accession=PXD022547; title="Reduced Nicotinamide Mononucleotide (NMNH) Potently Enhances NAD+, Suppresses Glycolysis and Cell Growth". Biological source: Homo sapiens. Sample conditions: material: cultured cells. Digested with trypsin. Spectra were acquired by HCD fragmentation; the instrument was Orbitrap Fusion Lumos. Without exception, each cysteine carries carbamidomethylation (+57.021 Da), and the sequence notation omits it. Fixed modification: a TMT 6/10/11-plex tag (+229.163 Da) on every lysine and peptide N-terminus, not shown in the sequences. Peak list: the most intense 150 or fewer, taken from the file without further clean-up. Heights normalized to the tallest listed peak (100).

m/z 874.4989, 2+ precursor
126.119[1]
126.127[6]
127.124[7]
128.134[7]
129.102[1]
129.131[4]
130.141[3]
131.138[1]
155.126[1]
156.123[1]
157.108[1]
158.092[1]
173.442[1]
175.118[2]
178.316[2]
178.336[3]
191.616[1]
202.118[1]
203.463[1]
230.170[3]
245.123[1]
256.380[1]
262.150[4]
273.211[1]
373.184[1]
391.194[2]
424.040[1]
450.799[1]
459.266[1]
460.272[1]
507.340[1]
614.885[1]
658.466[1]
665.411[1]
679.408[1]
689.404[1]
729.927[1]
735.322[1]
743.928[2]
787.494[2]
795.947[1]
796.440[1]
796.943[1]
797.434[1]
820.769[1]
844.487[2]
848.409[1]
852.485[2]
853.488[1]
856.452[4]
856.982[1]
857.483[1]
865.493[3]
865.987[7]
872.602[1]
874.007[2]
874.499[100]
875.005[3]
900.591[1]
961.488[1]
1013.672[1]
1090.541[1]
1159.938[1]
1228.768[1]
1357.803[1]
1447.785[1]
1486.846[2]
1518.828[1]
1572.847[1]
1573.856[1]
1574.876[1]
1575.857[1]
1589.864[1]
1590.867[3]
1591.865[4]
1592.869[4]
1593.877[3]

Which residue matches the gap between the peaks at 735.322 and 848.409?
Observed 113.087, residue mass 113.084, matched to leucine or isoleucine (L/I).

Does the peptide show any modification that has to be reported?
No modification to report.

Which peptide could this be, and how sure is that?
AKEILTNEESR
Certainty: confident

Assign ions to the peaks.
175.118 y1+, 262.150 y2+, 391.194 y3+, 735.322 y6+, 848.409 y7+, 961.488 y8+, 1090.541 y9+, 1447.785 y10+, 658.466 b2+, 787.494 b3+, 900.591 b4+, 1013.672 b5+, 507.340 b5++, 1228.768 b7+, 614.885 b7++, 1357.803 b8+, 679.408 b8++, 1486.846 b9+, 743.928 b9++, 1573.856 b10+, 157.108 y1-H2O+, 158.092 y1-NH3+, 245.123 y2-NH3+, 373.184 y3-H2O+, 273.211 a1+, 865.493 parent-H2O++, 865.987 parent-NH3++, 874.499 parent++, 230.170 intact tag, 126.119 reporter ion, 126.127 reporter ion, 127.124 reporter ion, 128.134 reporter ion, 129.131 reporter ion, 130.141 reporter ion, 131.138 reporter ion, 875.005 parent++ 13C

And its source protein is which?
DnaJ homolog subfamily C member 12 (DNAJC12, Q9UKB3), residues 62 to 72.